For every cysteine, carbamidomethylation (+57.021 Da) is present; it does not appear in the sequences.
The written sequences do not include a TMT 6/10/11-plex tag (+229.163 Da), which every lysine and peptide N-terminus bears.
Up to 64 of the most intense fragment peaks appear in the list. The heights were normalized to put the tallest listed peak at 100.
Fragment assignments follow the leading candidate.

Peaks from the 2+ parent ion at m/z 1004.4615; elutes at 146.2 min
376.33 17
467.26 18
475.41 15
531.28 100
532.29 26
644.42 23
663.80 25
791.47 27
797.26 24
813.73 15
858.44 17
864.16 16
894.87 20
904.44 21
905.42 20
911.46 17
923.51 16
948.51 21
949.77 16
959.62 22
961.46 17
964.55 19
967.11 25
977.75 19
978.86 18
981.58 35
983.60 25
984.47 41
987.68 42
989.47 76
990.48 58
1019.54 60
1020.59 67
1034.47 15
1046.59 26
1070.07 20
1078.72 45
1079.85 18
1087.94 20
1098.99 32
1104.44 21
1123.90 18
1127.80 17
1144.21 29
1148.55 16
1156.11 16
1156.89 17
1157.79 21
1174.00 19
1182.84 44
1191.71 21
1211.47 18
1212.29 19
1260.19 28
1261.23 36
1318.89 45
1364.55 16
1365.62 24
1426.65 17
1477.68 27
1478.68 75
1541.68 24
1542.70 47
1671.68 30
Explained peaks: 467.26 (y(3)) | 858.44 (y(6)) | 989.47 (y(7)) | 1104.44 (y(8)) | 1364.55 (y(10)) | 1477.68 (y(11)) | 531.28 (b(3)) | 644.42 (b(4)) | 791.47 (b(5)) | 904.44 (b(6)) | 1019.54 (b(7)) | 1426.65 (b(10)) | 1541.68 (b(11)) | 532.29 (b(3) M+1) | 990.48 (y(7) M+1)
Possible sequences:
1. GEDIFLDMFEDEYR: very strong
Molecular formula: C87[13C]4H131N18[15N]O30S; Monoisotopic mass: 2006.9134 Da; Explained intensity: 30%; Bonds covered: 8 of 13

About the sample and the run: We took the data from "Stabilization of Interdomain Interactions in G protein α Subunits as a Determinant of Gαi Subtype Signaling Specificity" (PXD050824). This one is from Homo sapiens. The peptides result from digestion with trypsin. The fragmentation method was CID, and the measurements were made on Orbitrap Fusion. Fragment m/z values are accurate only to about 0.5.